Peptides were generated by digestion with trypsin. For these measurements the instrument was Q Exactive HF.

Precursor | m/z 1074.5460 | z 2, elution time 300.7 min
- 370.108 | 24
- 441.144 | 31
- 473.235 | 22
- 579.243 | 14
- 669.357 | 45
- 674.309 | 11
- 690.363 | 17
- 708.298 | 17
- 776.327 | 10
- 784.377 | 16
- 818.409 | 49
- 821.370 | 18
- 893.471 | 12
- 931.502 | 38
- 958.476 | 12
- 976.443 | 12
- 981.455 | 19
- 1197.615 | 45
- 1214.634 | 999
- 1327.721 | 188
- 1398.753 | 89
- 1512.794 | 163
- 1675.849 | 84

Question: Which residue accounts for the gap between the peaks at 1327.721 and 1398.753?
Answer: The gap amounts to 71.032; the matching residue is alanine (A) at residue mass 71.037.

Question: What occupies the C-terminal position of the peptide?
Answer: Residue: arginine (R).

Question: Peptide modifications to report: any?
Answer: The answer is no.

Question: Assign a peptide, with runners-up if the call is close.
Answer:
- IETEYNALPWLQWTVER - 99%

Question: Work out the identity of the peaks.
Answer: 1214.634 is y9; 1327.721 is y10; 1512.794 is y12; 1398.753 is y11; 1675.849 is y13; 818.409 is y6; 1197.615 is y9-17; 931.502 is y7; 821.370 is b7; 690.363 is y5

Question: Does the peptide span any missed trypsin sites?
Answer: No.

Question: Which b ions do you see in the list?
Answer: b7.

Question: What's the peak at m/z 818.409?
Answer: The ion observed at m/z 818.409 is y6. It represents the last 6 residues (QWTVER), charge 1+.